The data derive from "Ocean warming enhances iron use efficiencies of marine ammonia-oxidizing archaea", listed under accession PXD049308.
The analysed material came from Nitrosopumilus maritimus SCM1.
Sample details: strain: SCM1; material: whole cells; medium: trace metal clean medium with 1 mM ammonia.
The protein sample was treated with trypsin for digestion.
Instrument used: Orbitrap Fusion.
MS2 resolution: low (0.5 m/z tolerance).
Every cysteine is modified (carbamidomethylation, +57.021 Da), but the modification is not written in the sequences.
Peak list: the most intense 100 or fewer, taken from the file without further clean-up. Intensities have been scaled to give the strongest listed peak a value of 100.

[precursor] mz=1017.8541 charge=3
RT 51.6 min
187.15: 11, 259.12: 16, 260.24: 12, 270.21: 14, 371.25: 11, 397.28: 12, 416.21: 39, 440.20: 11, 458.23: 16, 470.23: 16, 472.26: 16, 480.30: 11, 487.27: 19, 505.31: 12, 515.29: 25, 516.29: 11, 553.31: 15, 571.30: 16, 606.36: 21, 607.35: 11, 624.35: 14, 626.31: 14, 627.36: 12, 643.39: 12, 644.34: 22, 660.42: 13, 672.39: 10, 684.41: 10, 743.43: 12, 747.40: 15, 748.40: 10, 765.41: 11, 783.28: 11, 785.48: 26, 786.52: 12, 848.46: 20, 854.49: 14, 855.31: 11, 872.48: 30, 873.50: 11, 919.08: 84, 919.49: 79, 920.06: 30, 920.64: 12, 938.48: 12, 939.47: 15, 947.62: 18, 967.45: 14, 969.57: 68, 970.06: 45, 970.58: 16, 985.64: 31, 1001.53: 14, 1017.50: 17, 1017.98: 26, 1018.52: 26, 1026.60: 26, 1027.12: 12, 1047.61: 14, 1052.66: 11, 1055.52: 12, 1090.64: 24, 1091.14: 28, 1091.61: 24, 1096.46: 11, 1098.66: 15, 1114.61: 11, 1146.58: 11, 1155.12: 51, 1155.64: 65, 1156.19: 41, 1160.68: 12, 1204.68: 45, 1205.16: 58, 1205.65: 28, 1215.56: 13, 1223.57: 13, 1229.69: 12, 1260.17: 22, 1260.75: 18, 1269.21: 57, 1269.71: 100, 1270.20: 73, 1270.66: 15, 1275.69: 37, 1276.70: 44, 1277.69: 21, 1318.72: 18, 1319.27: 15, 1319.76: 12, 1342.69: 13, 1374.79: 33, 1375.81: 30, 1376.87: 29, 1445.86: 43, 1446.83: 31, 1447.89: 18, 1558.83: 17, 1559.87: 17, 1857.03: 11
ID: ADNDVEVEELTPQRIDEILSPVAEEIK
Estimated probability: 99%
Alternative assignments: n/a
Molecular formula: C131H215N33O50 | Theoretical neutral mass: 3050.5296 Da | Error: +3.6 ppm | Cleavages seen: 12 of 26 | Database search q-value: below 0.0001 | Protein: DNA primase DnaG (dnaG, A9A2F9) | Species: Nitrosopumilus maritimus | Precursor neutral mass: 3050.540 Da | Order not shown by the fragments: A1-D2, N3-D4, P12-I15, D16-E17, L19-S20, P21-K27
Assigned peaks: y7 = 785.48, y9 = 985.64, y10 = 1098.66, y12 = 1342.69, y16(2+) = 919.08, y17(2+) = 969.57, y20(2+) = 1155.12, y21(2+) = 1204.68, y22(2+) = 1269.21, y23(2+) = 1318.72, b2 = 187.15, b4 = 416.21, b5 = 515.29, b6 = 644.34, b7 = 743.43, b9 = 1001.53, b10 = 1114.61, b11 = 1215.56, y3-H2O = 371.25, y5-H2O = 571.30, b6-H2O = 626.31, b10-H2O = 1096.46, a5 = 487.27, y8-H2O or b8-H2O = 854.49, y8 or b8 = 872.48, b19(2+) or y19(2+) = 1090.64, b5 isotope = 516.29, y7 isotope = 786.52